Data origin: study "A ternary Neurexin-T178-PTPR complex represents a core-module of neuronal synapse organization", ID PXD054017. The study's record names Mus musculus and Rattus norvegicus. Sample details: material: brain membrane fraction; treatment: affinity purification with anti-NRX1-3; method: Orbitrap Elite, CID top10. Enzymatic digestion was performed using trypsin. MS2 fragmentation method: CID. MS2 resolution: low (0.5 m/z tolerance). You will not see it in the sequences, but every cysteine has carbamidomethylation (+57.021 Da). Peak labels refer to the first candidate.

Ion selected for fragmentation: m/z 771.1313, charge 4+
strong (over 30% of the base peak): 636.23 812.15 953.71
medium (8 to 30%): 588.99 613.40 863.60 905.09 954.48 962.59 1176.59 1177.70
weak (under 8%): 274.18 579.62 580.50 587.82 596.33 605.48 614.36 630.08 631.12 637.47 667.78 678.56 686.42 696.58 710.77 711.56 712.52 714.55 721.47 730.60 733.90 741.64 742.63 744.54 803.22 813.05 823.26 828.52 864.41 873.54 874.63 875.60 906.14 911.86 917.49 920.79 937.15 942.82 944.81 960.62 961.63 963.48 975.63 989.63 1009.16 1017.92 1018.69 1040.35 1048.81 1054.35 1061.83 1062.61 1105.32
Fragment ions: {"y2": 274.18, "y5": 613.40, "y6": 741.64, "y7": 828.52, "y8": 975.63, "y14(2+)": 812.15, "y15(2+)": 905.09, "y16(2+)": 953.71, "y16(3+)": 636.23, "b6": 744.54, "b7": 873.54, "b8": 960.62, "b10": 1176.59, "b10(2+)": 588.99, "y5-17": 596.33, "y5 isotope": 614.36, "b10 isotope": 1177.70}
Possible sequences:
1. KKNPFEESSEPWDSSMNLFSKPIEVR (confidence 99%)
Modifications: none | Chemical formula: C137H209N35O44S | Theoretical neutral mass: 3080.4913 Da | Error: +1.5 ppm | Bond coverage: 11 of 25 | Neutral mass: 3080.496 Da